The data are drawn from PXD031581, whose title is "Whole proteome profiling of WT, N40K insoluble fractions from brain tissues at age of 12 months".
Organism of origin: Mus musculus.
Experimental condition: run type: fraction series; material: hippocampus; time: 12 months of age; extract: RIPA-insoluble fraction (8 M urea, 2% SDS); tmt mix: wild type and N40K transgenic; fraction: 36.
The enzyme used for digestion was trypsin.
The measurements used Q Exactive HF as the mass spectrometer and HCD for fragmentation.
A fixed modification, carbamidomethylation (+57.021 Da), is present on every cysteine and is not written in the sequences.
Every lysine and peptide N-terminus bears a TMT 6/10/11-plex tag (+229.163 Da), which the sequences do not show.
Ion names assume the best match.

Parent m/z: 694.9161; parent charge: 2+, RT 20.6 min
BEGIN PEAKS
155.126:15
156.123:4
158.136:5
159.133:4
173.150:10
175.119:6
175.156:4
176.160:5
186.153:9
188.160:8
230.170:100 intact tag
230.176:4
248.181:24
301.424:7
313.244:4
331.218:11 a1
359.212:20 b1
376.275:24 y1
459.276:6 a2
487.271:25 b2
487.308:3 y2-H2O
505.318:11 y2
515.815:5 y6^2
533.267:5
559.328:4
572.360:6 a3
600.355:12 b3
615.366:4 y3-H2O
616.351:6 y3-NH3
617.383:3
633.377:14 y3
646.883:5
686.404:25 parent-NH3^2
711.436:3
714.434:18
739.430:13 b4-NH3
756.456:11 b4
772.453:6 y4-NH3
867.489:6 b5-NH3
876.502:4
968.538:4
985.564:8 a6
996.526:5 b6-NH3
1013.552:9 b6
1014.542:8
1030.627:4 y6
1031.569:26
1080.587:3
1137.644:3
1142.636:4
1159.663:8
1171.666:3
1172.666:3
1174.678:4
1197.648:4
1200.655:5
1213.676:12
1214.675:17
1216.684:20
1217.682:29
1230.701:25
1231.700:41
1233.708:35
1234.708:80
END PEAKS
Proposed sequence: EQLRQEK
Confidence in the match: very strong, 99%
Mods: only the fixed ones
Molecular formula: C54[13C]8H107N15[15N]2O18
Monoisotopic mass: 1387.8189 Da
Mass error: -0.9 ppm
Matched intensity: 41%
Protein: Plectin (Plec, Q9QXS1)
Protein positions: 1391-1397
Taxon: Mus musculus
Neutral mass: 1387.818 Da